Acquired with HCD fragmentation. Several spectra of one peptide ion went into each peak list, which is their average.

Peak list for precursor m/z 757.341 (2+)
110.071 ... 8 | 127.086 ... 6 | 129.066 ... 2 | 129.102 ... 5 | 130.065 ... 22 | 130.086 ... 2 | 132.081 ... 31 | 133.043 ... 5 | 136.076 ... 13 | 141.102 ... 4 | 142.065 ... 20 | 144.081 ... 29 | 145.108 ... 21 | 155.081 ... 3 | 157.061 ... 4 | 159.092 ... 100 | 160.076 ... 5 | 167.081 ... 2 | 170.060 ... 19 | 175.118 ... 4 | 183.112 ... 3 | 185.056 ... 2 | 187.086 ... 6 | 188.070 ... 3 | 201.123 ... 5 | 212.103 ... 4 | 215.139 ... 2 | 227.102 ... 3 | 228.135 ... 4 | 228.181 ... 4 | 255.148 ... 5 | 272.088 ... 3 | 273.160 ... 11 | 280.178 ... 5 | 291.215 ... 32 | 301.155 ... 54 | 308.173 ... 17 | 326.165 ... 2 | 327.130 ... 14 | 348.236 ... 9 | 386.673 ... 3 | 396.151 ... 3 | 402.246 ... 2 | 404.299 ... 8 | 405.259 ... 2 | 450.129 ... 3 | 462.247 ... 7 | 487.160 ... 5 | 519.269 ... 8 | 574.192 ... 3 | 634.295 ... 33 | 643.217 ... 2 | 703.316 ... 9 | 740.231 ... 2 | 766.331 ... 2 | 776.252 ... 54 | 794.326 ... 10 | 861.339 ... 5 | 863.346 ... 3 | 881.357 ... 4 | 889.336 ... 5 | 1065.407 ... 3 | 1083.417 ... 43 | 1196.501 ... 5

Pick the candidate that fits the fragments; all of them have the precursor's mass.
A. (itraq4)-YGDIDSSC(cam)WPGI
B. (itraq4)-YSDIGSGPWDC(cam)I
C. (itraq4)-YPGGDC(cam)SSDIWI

Option: C; peptide: (itraq4)-YPGGDC(cam)SSDIWI. Per candidate, the matched b and y ions number 1 for A, 1 for B and 8 for C.

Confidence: 99%
Interpreted peaks:
159.092: W immonium
1083.417: b9
634.295: b5
145.108: whole tag
308.173: b1
327.130: internal PGGD
136.076: Y immonium
794.326: b6
519.269: b4
462.247: b3
1196.501: b10
487.160: internal PGGDC(cam)
133.043: C(cam) immonium
280.178: a1
212.103: internal PGG
881.357: b7
450.129: internal DC(cam)SS
863.346: b7-H2O
1065.407: b9-H2O
574.192: internal PGGDC(cam)S
766.331: a6